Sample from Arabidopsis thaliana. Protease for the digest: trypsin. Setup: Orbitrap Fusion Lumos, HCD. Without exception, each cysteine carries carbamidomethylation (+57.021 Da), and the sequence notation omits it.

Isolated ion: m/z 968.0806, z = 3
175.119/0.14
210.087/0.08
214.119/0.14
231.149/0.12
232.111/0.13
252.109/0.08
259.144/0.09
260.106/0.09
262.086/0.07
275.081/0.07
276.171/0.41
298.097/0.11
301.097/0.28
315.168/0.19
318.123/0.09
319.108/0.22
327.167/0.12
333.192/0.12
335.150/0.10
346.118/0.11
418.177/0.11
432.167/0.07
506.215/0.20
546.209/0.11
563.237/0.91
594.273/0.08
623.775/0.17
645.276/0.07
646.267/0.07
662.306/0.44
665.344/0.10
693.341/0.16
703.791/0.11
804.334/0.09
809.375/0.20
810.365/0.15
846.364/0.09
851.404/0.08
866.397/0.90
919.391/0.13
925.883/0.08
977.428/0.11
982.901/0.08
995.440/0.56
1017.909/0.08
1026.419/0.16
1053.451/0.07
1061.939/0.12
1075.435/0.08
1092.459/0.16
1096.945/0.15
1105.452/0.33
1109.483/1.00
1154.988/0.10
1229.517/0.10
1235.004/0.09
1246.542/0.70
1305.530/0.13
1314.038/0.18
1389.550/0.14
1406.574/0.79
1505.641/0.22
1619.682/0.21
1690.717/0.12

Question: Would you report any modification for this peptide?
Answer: No, none to report.

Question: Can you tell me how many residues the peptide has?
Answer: 26 residues.

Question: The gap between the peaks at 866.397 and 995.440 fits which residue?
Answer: The spacing comes out at 129.043. That corresponds to glutamate (E), residue mass 129.043.

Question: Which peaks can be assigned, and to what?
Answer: 175.119 y1 +R, 335.150 y2 +C, 506.215 y4 +GN, 563.237 y5 +G, 662.306 y6 +V, 809.375 y7 +F, 866.397 y8 +G, 995.440 y9 +E, 1109.483 y10 +N, 1246.542 y11 +H, 623.775 y11++, 1406.574 y12 +C, 703.791 y12++, 1505.641 y13 +V, 1619.682 y14 +N, 1690.717 y15 +A, 925.883 y16++ +C, 982.901 y17++ +N, 1026.419 y18++ +S, 1061.939 y19++ +A, 1105.452 y20++ +S, 1154.988 y21++ +V, 1235.004 y22++ +C, 1314.038 y24++ +GT, 276.171 b2 +FK, 333.192 b3 +G, 594.273 b5 +TC, 693.341 b6 +V, 851.404 b8 +SA, 318.123 y2-NH3, 432.167 y3-NH3, 546.209 y5-NH3, 645.276 y6-NH3, 977.428 y9-H2O, 1092.459 y10-NH3, 1229.517 y11-NH3, 1389.550 y12-NH3, 1017.909 y18-NH3++, 1096.945 y20-NH3++, 1305.530 y24-NH3++, 259.144 b2-NH3, 665.344 a6, 214.119 NV internal, 232.111 CV-CO internal, 252.109 HN internal, 260.106 CV internal, 262.086 TC internal, 275.081 NC internal, 298.097 CH internal, 301.097 GTC-H2O internal, 319.108 GTC internal, 346.118 NCA internal, 418.177 GTCV internal

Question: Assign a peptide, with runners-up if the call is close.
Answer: FKGTCVSASNCANVCHNEGFVGGNCR (99%)